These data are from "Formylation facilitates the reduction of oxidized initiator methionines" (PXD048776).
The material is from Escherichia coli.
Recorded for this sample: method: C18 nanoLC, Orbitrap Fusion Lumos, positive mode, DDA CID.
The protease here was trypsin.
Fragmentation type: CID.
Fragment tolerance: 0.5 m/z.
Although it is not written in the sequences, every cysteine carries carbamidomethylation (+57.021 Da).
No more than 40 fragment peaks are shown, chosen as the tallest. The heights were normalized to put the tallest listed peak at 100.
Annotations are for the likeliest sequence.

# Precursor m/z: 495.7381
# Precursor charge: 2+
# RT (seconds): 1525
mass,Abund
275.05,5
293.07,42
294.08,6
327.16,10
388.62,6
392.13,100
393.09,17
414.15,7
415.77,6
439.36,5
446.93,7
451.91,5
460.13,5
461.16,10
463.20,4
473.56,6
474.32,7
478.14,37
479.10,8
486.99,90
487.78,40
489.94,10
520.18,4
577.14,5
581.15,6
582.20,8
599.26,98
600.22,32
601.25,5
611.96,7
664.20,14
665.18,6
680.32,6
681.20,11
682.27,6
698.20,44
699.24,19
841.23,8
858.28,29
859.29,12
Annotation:
ion	m/z
y2	293.07
y3	392.13
y4	520.18
y5	577.14
y6	664.20
b3	327.16
b4	414.15
b6	599.26
b7	698.20
b8	858.28
y2-H2O	275.05
b6-H2O	581.15
b6-NH3	582.20
b7-H2O	680.32
b7-NH3	681.20
b8-NH3	841.23
p-H2O 2+	486.99
y3 isotope	393.09
b6 isotope	600.22
y6 isotope	665.18
b7-NH3 isotope	682.27
b7 isotope	699.24
b8 isotope	859.29
Match: VINSGQVCN
Estimated confidence: 99%
Chemical formula: C39H67N13O15S; Monoisotopic mass: 989.4600 Da; Error: +1.6 ppm; Matched intensity: 77%; Cleavages seen: 6 of 8; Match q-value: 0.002; Protein's organism: Escherichia coli; Measured neutral mass: 989.462 Da; Termini: one end was not made by the enzyme